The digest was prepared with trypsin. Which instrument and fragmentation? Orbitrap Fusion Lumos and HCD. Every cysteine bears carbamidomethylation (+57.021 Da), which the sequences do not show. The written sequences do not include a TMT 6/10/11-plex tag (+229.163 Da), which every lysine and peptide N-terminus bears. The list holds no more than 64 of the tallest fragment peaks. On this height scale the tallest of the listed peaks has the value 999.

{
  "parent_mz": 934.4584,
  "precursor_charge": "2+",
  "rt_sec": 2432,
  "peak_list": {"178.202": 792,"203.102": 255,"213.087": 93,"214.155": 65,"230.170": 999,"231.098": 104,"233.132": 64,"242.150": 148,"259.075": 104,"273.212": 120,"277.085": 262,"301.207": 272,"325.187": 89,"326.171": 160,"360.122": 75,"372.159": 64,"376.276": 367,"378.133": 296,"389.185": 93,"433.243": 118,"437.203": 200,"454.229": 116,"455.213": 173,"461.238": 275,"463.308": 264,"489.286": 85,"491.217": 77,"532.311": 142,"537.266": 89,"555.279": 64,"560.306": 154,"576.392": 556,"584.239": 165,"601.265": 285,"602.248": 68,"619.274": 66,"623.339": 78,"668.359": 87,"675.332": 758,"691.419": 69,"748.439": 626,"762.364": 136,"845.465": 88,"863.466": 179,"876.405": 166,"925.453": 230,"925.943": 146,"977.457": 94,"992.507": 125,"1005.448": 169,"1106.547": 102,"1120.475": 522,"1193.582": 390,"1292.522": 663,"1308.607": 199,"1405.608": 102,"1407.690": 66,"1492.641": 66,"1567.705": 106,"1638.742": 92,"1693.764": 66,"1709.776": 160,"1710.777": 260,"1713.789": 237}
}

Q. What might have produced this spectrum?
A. ACVDSNEN[+0.9840]GDLSK, high, 99%

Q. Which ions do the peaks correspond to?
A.
230.170 whole tag
273.212 a1+
301.207 b1+
376.276 y1+
433.243 a2+
461.238 b2+
463.308 y2+
532.311 a3+
560.306 b3+
576.392 y3+
675.332 b4+
691.419 y4+
748.439 y5+
762.364 b5+
863.466 y6+
876.405 b6+
925.453 parent-H2O++
925.943 parent-NH3++
977.457 a7+
992.507 y7+
1005.448 b7+
1106.547 y8+
1120.475 b8+
1193.582 y9+
1292.522 b10+
1308.607 y10+
1405.608 b11+
1407.690 y11+
1492.641 b12+
1567.705 y12+

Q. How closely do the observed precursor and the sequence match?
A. The calculated m/z equals 934.4590; accordingly, the error equals -0.7 ppm.

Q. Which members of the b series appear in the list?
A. b1, b2, b3, b4, b5, b6, b7, b8, b10, b11 and b12.

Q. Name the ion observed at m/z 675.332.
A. For m/z 675.332, the assignment is b4+: the first 4 residues (ACVD), charge 1+.

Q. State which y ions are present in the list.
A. y1, y2, y3, y4, y5, y6, y7, y8, y9, y10, y11 and y12.